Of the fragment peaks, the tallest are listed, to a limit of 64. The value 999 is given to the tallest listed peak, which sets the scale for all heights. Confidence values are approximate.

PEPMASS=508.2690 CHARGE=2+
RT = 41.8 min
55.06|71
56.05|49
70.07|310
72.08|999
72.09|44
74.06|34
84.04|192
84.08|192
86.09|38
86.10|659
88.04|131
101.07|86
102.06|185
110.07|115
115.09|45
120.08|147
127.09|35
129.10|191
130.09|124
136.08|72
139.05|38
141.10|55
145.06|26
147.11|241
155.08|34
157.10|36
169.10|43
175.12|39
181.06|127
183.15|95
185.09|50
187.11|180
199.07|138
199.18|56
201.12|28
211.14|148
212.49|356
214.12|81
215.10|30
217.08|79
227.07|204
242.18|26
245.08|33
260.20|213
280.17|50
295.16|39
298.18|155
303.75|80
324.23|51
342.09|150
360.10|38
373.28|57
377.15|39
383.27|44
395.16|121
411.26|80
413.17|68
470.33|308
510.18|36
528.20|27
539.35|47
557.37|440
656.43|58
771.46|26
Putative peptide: EDDVSPLLK (very strong)
Modified residues: none | Chemical formula: C44H74N10O17 | Error: +0.1 ppm | Backbone bonds with an ion: 7 of 8 | Protein: UDP-N-acetylmuramate--L-alanine ligase (murC, A0ABN9YP13) | Residues whose order the peaks leave open: E1-D2
Assignments: {"70.07": "imm. P", "72.08": "imm. V", "84.04": "imm. E-H2O", "84.08": "imm. K-NH3", "86.10": "imm. L/I", "88.04": "imm. D", "102.06": "a1", "129.10": "y1-H2O", "130.09": "y1-NH3", "147.11": "y1", "157.10": "internal-SP-CO", "169.10": "internal-VS-H2O", "183.15": "internal-PL-CO", "185.09": "internal-SP", "187.11": "internal-VS", "211.14": "internal-PL", "215.10": "internal-DV", "217.08": "a2", "227.07": "b2-H2O", "242.18": "y2-H2O", "245.08": "b2", "260.20": "y2", "280.17": "internal-SPL-H2O", "298.18": "internal-SPL", "324.23": "internal-PLL", "342.09": "b3-H2O", "360.10": "b3", "373.28": "y3", "411.26": "internal-SPLL", "470.33": "y4", "528.20": "b5-H2O", "539.35": "y5-H2O", "557.37": "y5", "656.43": "y6", "771.46": "y7"}

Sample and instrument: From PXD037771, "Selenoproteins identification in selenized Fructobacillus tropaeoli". Origin (species): Fructobacillus tropaeoli. Sample details: strain: CRL 2034; material: cell-free extract; medium: MRSf; time: 24 h growth; extract: size-exclusion chromatography selenium peak fraction, trypsin digest. Enzyme: trypsin. Fragmentation by HCD; spectra measured on Q Exactive HF.